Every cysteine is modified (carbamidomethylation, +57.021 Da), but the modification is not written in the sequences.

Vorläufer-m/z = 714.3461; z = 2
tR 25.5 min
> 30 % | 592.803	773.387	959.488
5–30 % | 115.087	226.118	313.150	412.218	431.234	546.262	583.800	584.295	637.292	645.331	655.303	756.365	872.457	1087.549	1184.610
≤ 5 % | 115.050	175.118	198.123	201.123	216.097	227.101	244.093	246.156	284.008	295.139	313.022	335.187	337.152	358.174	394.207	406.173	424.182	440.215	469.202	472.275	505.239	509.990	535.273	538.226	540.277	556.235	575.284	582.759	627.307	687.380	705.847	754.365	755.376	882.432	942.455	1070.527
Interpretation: GGEPQSVQVDGQAR 99%
Modified residues: none
Precursor mass error: -1.7 ppm
Matched intensity: 92%
Protein match: Tenascin-X (TNXB, P22105)
Protein positions: 3795-3808
Observed mass: 1426.678 Da
Assigned peaks: 115.050 b2, 175.118 y1, 198.123 int PQ-CO, 216.097 a3, 226.118 int PQ, 227.101 int EP, 244.093 b3, 246.156 y2, 295.139 int PQS-H2O, 313.150 int PQS, 412.218 int PQSV, 431.234 y4, 469.202 b5, 535.273 y10-H2O²⁺, 538.226 b6-H2O, 540.277 int PQSVQ, 546.262 y5, 556.235 b6, 583.800 y11-H2O²⁺, 584.295 y11-NH3²⁺, 592.803 y11²⁺, 627.307 a7, 637.292 b7-H2O, 645.331 y6, 655.303 b7, 755.376 y7-H2O, 756.365 y7-NH3, 773.387 y7, 872.457 y8, 882.432 b9, 942.455 y9-NH3, 959.488 y9, 1070.527 y10-NH3, 1087.549 y10, 1184.610 y11

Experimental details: The sample was obtained from Homo sapiens. Fragmentation by HCD.